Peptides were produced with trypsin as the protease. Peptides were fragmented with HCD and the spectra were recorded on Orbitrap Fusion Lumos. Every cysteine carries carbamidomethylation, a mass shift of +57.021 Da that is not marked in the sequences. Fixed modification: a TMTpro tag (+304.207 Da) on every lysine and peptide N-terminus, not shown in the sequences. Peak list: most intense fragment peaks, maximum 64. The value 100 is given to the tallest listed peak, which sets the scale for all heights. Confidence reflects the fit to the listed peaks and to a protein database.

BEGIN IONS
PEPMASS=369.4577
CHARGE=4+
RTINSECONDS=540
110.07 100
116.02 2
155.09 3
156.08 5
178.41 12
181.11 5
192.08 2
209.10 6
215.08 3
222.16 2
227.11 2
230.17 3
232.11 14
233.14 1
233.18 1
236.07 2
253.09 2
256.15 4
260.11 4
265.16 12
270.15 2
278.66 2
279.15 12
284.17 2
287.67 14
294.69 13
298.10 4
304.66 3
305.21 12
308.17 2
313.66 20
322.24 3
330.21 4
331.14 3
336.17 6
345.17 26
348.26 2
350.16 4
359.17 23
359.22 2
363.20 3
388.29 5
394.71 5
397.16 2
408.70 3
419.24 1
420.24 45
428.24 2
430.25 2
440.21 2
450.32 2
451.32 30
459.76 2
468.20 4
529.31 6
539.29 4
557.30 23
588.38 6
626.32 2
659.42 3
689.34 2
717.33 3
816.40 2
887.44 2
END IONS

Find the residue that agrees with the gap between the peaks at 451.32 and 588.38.
The peaks are 137.06 apart, matching histidine (H) with residue mass 137.06.

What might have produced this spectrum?
DHCVAHK
Confidence in the match: very strong, 99%

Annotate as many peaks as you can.
imm. H 110.07
int. AH-CO 181.11
int. AH 209.10
int. CV-CO 232.11
int. CV 260.11
b2-H2O++ 270.15
b2++ 279.15
y2++ 294.69
int. HC 298.10
whole tag 305.21
int. VAH 308.17
y3++ 330.21
int. CVA 331.14
b3-H2O++ 350.16
b3++ 359.17
int. HCV 397.16
b4++ 408.70
b1 420.24
y1 451.32
y5++ 459.76
int. HCVA 468.20
a2 529.31
b2-H2O 539.29
b2 557.30
y2 588.38
y3 659.42
a3 689.34
b3 717.33
b4 816.40
b5 887.44

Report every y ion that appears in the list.
y1, y2, y3 and y5.